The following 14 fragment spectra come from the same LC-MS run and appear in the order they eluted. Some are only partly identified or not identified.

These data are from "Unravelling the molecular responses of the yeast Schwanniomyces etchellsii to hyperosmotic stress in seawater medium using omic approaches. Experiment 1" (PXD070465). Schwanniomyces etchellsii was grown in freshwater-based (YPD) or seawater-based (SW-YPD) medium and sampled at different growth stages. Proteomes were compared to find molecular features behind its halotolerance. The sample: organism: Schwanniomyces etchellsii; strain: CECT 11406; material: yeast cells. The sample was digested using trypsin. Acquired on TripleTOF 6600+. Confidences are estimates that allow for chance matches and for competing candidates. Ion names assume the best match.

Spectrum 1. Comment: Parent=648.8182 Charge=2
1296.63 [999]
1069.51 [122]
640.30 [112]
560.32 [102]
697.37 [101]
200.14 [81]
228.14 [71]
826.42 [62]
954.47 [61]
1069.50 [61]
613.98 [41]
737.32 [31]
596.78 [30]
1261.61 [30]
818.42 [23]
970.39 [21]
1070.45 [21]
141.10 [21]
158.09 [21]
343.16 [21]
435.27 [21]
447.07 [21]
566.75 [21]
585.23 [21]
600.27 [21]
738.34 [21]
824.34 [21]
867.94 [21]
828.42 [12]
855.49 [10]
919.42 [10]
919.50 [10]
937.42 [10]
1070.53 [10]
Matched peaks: 1296.63 p+, 640.30 p-NH3++, 560.32 y5+, 697.37 y6+, 200.14 a2+, 826.42 y7+, 954.47 y8+, 1069.50 y9+, 737.32 b6+, 158.09 y1-NH3+, 343.16 b3+, 600.27 b5+, 824.34 b7+, 919.42 b8-H2O+, 937.42 b8+
ID: NIDQEHSLNAR
Confidence: 99%
Competing matches: nothing close
Modified residues: none
Explained intensity: 76%
Order not shown by the fragments: N1-I2, N9-R11

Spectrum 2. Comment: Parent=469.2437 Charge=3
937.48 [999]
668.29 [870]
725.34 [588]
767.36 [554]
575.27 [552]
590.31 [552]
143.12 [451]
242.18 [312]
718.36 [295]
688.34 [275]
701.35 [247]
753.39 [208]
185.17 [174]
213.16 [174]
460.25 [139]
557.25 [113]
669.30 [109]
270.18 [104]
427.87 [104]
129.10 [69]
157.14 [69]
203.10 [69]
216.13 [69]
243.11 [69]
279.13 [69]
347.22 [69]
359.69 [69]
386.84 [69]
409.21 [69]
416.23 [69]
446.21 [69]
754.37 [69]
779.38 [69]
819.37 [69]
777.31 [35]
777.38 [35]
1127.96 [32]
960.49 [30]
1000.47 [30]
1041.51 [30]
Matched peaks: 575.27 b5+, 590.31 y5+, 242.18 y2-H2O+, 718.36 y6+, 688.34 b6+, 701.35 y6-NH3+, 557.25 b5-H2O+, 129.10 y1-H2O+, 216.13 b2+, 279.13 b5-H2O++, 347.22 y3+, 359.69 y6++, 416.23 y7++, 446.21 b4+, 960.49 y8+
ID: SKTEELQNESLK
Confidence: 90%
Competing matches: nothing close
Modified residues: none
Explained intensity: 36%
Order not shown by the fragments: S1-K2, T3-E4, N8-E9, S10-K12

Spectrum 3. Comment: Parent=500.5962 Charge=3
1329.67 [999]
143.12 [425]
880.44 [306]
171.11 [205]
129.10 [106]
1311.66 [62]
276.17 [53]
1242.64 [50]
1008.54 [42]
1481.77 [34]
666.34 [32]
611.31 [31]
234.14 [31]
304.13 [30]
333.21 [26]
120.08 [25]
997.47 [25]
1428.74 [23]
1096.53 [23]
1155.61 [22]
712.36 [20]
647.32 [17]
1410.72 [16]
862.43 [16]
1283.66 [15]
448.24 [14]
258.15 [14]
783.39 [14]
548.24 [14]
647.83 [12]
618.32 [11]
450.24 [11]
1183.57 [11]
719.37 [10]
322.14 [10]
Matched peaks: 1329.67 y12+, 143.12 a2+, 880.44 y8+, 171.11 b2+, 129.10 y1-H2O+, 1311.66 y12-H2O+, 276.17 internal FK, 1242.64 y11+, 1008.54 y9+, 611.31 y5+, 234.14 y2+, 304.13 internal SSF-H2O, 333.21 y3+, 120.08 F immonium, 1428.74 y13+, 1155.61 y10+, 712.36 y6+, 1410.72 y13-H2O+, 862.43 y8-H2O+, 448.24 y4+, 258.15 b3+, 783.39 y7+, 548.24 internal PATYD, 322.14 internal SSF
ID: AVSSFKPATYDVSK
Confidence: 99%
Competing matches: nothing close
Modified residues: none
Explained intensity: 93%
Order not shown by the fragments: S13-K14

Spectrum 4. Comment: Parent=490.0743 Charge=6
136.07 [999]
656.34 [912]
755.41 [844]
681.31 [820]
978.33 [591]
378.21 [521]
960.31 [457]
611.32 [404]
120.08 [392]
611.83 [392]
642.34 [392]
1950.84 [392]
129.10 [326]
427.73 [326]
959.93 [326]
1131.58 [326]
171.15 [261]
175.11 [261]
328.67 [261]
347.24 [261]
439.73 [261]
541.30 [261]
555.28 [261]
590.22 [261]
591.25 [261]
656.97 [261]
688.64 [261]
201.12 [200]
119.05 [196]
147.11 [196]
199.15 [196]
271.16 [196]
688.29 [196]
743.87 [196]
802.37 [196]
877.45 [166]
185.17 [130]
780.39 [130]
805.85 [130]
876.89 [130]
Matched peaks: 136.07 Y immonium, 656.34 y6+, 755.41 y7+, 378.21 y7++, 1950.84 b18-H2O+, 129.10 y1-H2O+, 427.73 y8++, 328.67 y6++, 541.30 y5+, 656.97 b18+++, 147.11 y1+, 271.16 y5++
ID: YDSTHGQYKGEVKSEGDSLVVDGHSIK
Confidence: 60%
Competing matches: another sequence or form - 40%

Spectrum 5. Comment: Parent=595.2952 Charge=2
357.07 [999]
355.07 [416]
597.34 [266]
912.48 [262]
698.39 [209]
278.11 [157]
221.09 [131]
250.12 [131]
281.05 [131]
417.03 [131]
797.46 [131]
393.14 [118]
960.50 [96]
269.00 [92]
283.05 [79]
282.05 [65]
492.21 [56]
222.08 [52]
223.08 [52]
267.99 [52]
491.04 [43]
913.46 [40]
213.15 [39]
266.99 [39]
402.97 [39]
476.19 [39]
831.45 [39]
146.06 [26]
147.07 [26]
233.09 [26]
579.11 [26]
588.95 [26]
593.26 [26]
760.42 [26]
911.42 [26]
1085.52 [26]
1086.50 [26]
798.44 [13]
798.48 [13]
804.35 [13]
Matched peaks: 597.34 y5+, 912.48 y8+, 698.39 y6+, 278.11 b2+, 250.12 a2+, 797.46 y7+, 393.14 b3+, 492.21 b4+, 593.26 b5+
ID: NYDVTPLPDR
Confidence: 90%
Competing matches: nothing close
Modified residues: none
Explained intensity: 32%
Order not shown by the fragments: N1-Y2, P6-R10

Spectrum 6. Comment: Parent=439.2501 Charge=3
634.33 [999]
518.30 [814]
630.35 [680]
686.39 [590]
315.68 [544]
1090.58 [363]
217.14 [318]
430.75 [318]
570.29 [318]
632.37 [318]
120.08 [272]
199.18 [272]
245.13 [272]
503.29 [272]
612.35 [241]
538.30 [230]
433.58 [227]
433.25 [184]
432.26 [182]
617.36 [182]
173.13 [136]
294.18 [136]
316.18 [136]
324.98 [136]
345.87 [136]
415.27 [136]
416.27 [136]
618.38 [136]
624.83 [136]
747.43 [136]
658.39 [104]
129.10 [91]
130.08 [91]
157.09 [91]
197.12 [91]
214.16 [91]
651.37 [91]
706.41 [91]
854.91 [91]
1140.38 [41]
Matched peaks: 518.30 b4+, 630.35 y6+, 686.39 b6+, 315.68 y6++, 120.08 F immonium, 612.35 y6-H2O+, 433.58 p-NH3+++, 433.25 p-H2O+++, 432.26 y4+, 658.39 a6+
ID: KIEFPAPTVSAR
Confidence: 90%
Competing matches: nothing close
Modified residues: none
Explained intensity: 39%
Order not shown by the fragments: K1-F4, P5-A6, P7-T8, V9-R12

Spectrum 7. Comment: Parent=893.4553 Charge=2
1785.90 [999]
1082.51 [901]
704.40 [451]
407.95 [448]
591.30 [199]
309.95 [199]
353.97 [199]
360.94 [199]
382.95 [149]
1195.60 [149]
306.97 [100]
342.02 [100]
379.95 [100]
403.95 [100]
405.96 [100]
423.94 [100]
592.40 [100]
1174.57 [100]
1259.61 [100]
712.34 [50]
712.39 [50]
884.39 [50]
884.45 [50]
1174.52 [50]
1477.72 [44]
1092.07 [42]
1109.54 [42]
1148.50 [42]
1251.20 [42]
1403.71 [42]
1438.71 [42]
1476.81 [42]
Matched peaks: 1785.90 p+, 1082.51 y10+, 704.40 b6+, 591.30 b5+, 1195.60 y11+, 884.45 p-H2O++, 1438.71 y13+
ID: FISDKIPDGTSSTVYR
Confidence: 60%
Competing matches: another sequence or form - 40%

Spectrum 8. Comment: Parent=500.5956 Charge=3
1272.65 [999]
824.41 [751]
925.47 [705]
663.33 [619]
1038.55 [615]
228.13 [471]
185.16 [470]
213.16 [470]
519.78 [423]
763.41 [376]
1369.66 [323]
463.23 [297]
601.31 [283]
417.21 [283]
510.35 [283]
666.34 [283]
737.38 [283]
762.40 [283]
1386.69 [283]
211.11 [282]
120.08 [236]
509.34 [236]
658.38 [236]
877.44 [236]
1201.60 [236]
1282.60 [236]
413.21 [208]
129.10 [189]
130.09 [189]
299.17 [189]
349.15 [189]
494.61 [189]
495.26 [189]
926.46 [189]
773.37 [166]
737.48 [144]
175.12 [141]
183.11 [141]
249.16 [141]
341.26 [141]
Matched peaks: 1272.65 y11+, 824.41 y7+, 925.47 y8+, 1038.55 y9+, 519.78 y9++, 1369.66 y12-NH3+, 463.23 y8++, 601.31 y10++, 666.34 y5+, 737.38 y6+, 1386.69 y12+, 211.11 b2-NH3+, 120.08 F immonium, 1201.60 y10+, 130.09 y1-NH3+, 299.17 b3+
ID: LNAYLTSAEDFKK
Confidence: 99%
Competing matches: nothing close
Modified residues: none
Explained intensity: 51%
Order not shown by the fragments: E9-K13

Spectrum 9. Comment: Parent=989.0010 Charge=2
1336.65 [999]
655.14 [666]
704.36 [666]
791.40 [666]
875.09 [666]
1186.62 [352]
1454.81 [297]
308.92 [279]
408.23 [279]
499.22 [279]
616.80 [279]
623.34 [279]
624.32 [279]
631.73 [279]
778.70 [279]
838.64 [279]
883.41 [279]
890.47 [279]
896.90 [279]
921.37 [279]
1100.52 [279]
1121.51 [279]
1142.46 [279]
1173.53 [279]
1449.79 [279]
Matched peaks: 1336.65 y14+, 704.36 y6+, 791.40 y7+, 1186.62 b13+, 616.80 y13-NH3++, 890.47 y8+
ID: VLSNNISGASSGVSTPVMEK
Confidence: 60%
Competing matches: another sequence or form - 40%

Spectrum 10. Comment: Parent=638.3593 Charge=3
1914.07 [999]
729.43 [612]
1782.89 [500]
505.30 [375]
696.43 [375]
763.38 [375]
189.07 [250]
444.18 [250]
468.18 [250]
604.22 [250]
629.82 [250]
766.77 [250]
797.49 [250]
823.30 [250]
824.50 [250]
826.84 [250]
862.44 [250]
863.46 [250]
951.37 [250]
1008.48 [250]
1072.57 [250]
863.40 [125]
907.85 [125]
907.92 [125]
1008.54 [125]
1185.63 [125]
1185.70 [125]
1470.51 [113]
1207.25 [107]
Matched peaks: 729.43 y6+, 696.43 b6+, 824.50 b7+
ID: AREILIQC[Carbamidomethyl]SLPSIKER
Confidence: 60%
Competing matches: another sequence or form - 40%

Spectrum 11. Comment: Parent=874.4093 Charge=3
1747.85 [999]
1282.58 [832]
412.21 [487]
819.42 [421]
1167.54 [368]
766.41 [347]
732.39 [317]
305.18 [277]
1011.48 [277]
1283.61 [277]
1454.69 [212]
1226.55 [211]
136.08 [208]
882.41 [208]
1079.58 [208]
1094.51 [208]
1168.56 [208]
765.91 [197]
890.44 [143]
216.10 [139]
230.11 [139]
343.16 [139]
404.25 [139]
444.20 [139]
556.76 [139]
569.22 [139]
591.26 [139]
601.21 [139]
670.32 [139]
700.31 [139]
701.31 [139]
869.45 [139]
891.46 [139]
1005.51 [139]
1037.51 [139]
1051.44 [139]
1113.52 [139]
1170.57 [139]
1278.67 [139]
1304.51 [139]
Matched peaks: 1282.58 y12+, 412.21 b4+, 819.42 y8+, 732.39 y7+, 305.18 y3+, 1226.55 b11+, 136.08 Y immonium, 882.41 b8+, 1094.51 b10-H2O+, 890.44 y9+, 343.16 internal NID, 404.25 y4+
ID: SPLNPMNQETNIDYNASQEAVASK
Confidence: 90%
Competing matches: nothing close
Modified residues: none
Explained intensity: 39%
Order not shown by the fragments: S1-N4, P5-Q8, E9-N11, D13-N15, Q18-A20, A22-K24

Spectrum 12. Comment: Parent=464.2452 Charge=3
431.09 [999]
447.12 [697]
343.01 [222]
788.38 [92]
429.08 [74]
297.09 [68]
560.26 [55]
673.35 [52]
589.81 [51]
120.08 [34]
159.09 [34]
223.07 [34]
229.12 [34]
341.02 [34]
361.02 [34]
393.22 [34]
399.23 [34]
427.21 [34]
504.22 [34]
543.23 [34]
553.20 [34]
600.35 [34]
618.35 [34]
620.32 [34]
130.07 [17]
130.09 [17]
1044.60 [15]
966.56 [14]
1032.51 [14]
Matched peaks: 788.38 y7+, 560.26 y5+, 673.35 y6+, 130.09 y1-NH3+
ID: FLQTIDLDNSPK
Confidence: 90%
Competing matches: nothing close
Modified residues: none
Explained intensity: 7%
Order not shown by the fragments: F1-I5, D8-K12

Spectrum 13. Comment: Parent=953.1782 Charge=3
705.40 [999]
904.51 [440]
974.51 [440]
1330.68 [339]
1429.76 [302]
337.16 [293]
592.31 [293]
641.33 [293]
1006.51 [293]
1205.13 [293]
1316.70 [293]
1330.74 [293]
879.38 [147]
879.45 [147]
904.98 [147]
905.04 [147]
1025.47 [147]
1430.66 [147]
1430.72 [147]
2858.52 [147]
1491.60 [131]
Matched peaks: 705.40 b7+, 1330.68 y12+, 1429.76 y13+, 337.16 b3+, 592.31 b6+, 641.33 y5+
ID: AQHLAAIPATVNAGIVTSAGPIYHDIEK
Confidence: 60%
Competing matches: another sequence or form - 40%

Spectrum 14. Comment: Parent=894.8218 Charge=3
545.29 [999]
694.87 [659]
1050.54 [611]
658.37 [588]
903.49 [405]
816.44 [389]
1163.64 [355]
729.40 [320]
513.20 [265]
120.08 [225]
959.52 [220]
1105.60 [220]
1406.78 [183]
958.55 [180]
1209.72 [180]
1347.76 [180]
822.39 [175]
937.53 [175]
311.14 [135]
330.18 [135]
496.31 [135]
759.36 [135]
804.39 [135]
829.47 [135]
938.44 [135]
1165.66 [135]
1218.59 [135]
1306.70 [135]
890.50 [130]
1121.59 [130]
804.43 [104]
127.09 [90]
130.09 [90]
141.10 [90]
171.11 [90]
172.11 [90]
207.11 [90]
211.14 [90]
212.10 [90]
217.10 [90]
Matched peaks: 545.29 y4+, 1050.54 y9+, 658.37 y5+, 903.49 y8+, 816.44 y7+, 1163.64 y10+, 729.40 y6+, 513.20 b4+, 120.08 F immonium, 1406.78 b13+, 1347.76 y12+, 822.39 b7+, 311.14 b2+, 804.39 b7-H2O+, 1121.59 b10+, 211.14 internal PL
ID: FYSDPLVSLVITAIIFSSALPLC[Carbamidomethyl]R
Confidence: 99%
Competing matches: nothing close
Modified residues: carbamidomethylation on C23
Explained intensity: 59%
Order not shown by the fragments: F1-Y2, S3-D4, P5-V7, S8-V10, I11-T12, P21-R24